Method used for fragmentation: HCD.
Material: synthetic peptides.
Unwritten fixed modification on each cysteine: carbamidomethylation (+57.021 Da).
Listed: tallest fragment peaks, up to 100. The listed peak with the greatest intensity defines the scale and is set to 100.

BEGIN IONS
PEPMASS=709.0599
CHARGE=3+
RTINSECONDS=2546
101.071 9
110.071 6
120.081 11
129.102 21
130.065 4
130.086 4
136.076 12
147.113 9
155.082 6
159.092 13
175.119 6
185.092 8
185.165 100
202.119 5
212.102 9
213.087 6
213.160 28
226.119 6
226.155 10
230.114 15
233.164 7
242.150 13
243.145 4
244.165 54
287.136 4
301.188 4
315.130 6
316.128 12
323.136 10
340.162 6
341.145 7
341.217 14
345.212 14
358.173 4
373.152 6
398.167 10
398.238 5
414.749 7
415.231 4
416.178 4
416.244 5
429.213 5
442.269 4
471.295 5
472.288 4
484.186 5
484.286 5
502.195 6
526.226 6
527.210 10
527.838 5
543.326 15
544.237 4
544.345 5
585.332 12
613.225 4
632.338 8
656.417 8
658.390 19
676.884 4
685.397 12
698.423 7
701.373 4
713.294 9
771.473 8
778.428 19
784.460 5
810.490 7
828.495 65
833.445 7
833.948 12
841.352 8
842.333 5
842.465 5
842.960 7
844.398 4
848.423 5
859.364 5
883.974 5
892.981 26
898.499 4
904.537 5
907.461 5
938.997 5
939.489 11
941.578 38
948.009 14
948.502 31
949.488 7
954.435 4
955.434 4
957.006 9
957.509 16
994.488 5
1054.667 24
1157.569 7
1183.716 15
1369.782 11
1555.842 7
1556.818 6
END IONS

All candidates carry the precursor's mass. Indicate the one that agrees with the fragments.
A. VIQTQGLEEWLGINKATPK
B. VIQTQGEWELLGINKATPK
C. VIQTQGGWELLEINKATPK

Candidate B: VIQTQGEWELLGINKATPK. In terms of matched b and y ions, the counts are 19 for A, 24 for B and 15 for C.

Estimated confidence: 99%
Annotation:
- 101.071: immonium Q
- 129.102: y1-H2O
- 130.086: y1-NH3
- 147.113: y1
- 159.092: immonium W
- 185.165: a2
- 202.119: int. QT-CO
- 212.102: int. QT-H2O
- 213.160: b2
- 226.155: y2-H2O
- 230.114: int. QT
- 242.150: int. IQ
- 243.145: int. NK
- 244.165: y2
- 287.136: int. TQG
- 301.188: int. KAT
- 315.130: int. QGE
- 316.128: int. EW
- 340.162: int. QTQ-H2O
- 341.217: b3
- 345.212: y3
- 358.173: int. QTQ
- 373.152: int. GEW
- 398.238: y4-H2O
- 414.749: y8²⁺
- 415.231: int. NKAT
- 416.178: int. TQGE
- 416.244: y4
- 429.213: int. WEL
- 442.269: b4
- 471.295: y9²⁺
- 502.195: int. GEWE
- 527.838: y10²⁺
- 544.345: y5
- 658.390: y6
- 676.884: y12-NH3²⁺
- 685.397: y12²⁺
- 771.473: y7
- 778.428: y14²⁺
- 810.490: y8-H2O
- 828.495: y8
- 833.445: y15-H2O²⁺
- 833.948: y15-NH3²⁺
- 842.465: y15²⁺
- 842.960: y15²⁺ isotope
- 883.974: y16-H2O²⁺
- 892.981: y16²⁺
- 941.578: y9
- 948.009: y17-H2O²⁺
- 948.502: y17-NH3²⁺
- 957.006: y17²⁺
- 957.509: y17²⁺ isotope
- 1054.667: y10
- 1183.716: y11
- 1369.782: y12
- 1555.842: y14